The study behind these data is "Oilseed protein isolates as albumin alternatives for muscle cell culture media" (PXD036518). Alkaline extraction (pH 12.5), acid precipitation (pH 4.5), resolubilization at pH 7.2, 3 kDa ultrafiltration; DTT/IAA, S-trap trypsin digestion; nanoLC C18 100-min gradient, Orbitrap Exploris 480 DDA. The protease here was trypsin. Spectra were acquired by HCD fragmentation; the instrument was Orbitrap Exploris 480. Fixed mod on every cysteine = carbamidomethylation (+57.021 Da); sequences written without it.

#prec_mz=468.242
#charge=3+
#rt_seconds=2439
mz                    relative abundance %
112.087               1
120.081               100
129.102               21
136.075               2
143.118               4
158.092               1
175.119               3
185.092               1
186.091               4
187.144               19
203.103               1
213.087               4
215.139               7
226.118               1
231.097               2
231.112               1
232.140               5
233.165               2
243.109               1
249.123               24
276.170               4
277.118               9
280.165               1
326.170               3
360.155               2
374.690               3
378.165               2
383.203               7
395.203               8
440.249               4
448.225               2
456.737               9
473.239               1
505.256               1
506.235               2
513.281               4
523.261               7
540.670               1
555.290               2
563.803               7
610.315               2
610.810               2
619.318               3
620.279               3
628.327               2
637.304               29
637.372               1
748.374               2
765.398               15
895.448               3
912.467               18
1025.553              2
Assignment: FETLFKNQYGR (prob. 0.99)
Calculated monoisotopic mass: 1401.7041 Da | Explained intensity: 87% | Precursor neutral mass: 1401.704 Da | Order not fixed by the main ion series: none
Fragment ions: y1 = 175.12; y2 = 232.14; y3 = 395.20; y4 = 523.26; y5 = 637.30; y6 = 765.40; y6++ = 383.20; y7 = 912.47; y7++ = 456.74; y8 = 1025.55; y8++ = 513.28; y9++ = 563.80; y10++ = 628.33; b2 = 277.12; b3 = 378.17; y1-NH3 = 158.09; y4-NH3 = 506.24; y5-NH3 = 620.28; y6-NH3 = 748.37; y6-NH3++ = 374.69; y7-NH3 = 895.45; y7-NH3++ = 448.23; y9-NH3++ = 555.29; y10-H2O++ = 619.32; b3-H2O = 360.16; b4-H2O = 473.24; a2 = 249.12; internal-TL-CO = 187.14; internal-ET-CO = 203.10; internal-ET-H2O = 213.09; internal-TL = 215.14; internal-ET = 231.10; internal-NQ = 243.11; internal-FK = 276.17; immonium R-NH3 = 112.09; immonium F = 120.08; immonium Y = 136.08